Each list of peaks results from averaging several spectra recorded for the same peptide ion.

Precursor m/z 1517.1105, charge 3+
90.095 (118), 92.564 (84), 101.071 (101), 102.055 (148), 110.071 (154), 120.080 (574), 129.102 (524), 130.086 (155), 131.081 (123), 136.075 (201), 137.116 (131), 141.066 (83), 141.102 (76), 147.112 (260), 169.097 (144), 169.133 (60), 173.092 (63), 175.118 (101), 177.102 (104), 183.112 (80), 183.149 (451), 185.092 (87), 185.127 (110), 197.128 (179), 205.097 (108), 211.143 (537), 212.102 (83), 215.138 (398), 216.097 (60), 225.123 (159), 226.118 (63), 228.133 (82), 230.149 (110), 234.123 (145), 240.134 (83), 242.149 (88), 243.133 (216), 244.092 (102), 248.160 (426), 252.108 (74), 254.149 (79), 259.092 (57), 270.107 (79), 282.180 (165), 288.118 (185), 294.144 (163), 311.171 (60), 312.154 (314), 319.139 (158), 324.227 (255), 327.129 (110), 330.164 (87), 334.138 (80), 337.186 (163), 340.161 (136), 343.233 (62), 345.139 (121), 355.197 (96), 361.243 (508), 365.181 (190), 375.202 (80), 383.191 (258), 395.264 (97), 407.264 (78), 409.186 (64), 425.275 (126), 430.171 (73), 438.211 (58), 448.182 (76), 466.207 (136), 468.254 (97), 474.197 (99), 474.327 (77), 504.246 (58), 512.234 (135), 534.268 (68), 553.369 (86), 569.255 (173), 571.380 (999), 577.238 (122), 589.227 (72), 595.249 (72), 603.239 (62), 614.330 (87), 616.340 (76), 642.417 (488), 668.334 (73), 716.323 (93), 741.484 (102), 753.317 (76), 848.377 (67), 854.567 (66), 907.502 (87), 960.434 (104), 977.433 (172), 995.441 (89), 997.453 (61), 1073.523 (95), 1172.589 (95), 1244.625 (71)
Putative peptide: ELSAEGFNFIGTGVSGGEEGALKGPSIMPGGQKEAYELVAPILTK (90%)
Mods: none | Molecular formula: C203H322N50O66S | Monoisotopic mass: 4548.3098 Da | Explained intensity: 74% | Bonds covered: 13 of 44 | Protein match: 6-phosphogluconate dehydrogenase, decarboxylating (gnd, P00350) | Protein's organism: Escherichia coli | Residues the ladder does not order: E1-L2, A4-N8, I10-M28, P29-E37
Peak annotations:
101.071	imm(Q)
102.055	a1
120.080	imm(F)
129.102	y1-H2O
130.086	y1-NH3
136.075	imm(Y)
141.102	internal AP-CO
147.112	y1
169.097	internal AP
177.102	internal GF-CO
183.149	internal PI-CO
185.092	internal PS
185.127	internal AL
205.097	internal GF
211.143	internal PI
212.102	internal PGG
215.138	a2
216.097	internal GTG
225.123	b2-H2O
230.149	y2-H2O
242.149	internal GAL
243.133	b2
244.092	internal GGE
248.160	y2
259.092	internal EE
270.107	internal SAE-H2O
282.180	internal API
288.118	internal SAE
312.154	b3-H2O
319.139	internal GFN
324.227	internal PIL
330.164	b3
334.138	internal EGF
340.161	internal PGGQ
343.233	y3-H2O
345.139	internal SAEG
355.197	internal GPSI
361.243	y3
375.202	internal NFI
383.191	b4-H2O
395.264	internal APIL
409.186	internal FNF
425.275	internal PILT
448.182	internal EGFN
466.207	internal GFNF
468.254	internal PGGQK
474.327	y4
512.234	b5-H2O
553.369	y5-H2O
569.255	b6-H2O
571.380	y5
642.417	y6
716.323	b7-H2O
741.484	y7
848.377	b8
854.567	y8
907.502	y17 2+
977.433	b9-H2O
995.441	b9

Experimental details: This one is from Escherichia coli. Fragmented using HCD.